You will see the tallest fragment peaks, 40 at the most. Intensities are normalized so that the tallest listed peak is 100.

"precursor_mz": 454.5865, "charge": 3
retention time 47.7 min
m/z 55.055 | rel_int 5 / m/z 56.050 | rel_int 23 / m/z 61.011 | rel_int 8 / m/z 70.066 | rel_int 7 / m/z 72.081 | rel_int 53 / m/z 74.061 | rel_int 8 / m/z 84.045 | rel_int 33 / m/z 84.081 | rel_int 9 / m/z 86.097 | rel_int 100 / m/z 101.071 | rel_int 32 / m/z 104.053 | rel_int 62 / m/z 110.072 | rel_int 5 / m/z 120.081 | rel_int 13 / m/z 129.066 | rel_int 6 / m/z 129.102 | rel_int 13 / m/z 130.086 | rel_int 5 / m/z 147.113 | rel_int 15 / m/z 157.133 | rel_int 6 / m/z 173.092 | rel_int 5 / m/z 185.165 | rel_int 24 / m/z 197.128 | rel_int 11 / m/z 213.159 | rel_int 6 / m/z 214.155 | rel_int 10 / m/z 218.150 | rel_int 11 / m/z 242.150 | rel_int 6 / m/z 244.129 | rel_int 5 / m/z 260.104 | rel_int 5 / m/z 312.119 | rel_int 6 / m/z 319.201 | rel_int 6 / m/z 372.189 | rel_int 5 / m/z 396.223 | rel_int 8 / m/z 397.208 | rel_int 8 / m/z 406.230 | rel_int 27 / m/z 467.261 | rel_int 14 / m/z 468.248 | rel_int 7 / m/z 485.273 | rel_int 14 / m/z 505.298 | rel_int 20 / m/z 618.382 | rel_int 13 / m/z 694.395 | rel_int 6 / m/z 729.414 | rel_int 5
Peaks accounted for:
- 147.113: y1
- 74.061: y1^2
- 218.150: y2
- 319.201: y3
- 406.230: y4
- 505.298: y5
- 618.382: y6
- 242.150: b2
- 485.273: b5
- 129.102: y1-18
- 130.086: y1-17
- 729.414: y7-17
- 396.223: b4-18
- 397.208: b4-17
- 467.261: b5-18
- 468.248: b5-17
- 101.071: a1
- 214.155: a2
- 173.092: internal-TA
- 185.165: internal-LV-28
- 213.159: internal-LV
- 244.129: internal-TAA
- 260.104: internal-MQ
- 72.081: imm(V)
- 84.045: imm(Q-17)
- 84.081: imm(K-17)
- 86.097: imm(L/I)
- 104.053: imm(M)
Candidate: QITAAMQLVSTAK (99%)
Modified residues: none; Formula: C58H104N16O19S; Error: -0.6 ppm; Intensity explained: 84%; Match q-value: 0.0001; Observed mass: 1360.738 Da; Order taken from the database: Q1-I2, T3-A5, M6-Q7

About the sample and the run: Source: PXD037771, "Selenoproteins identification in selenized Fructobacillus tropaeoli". The sample was sourced from Fructobacillus tropaeoli. Conditions of this sample: strain: CRL 2034; material: cell-free extract; medium: MRSf; time: 24 h growth; extract: size-exclusion chromatography selenium peak fraction, trypsin digest. Proteins were subjected to digestion with trypsin. Fragmentation by HCD; spectra measured on Q Exactive HF.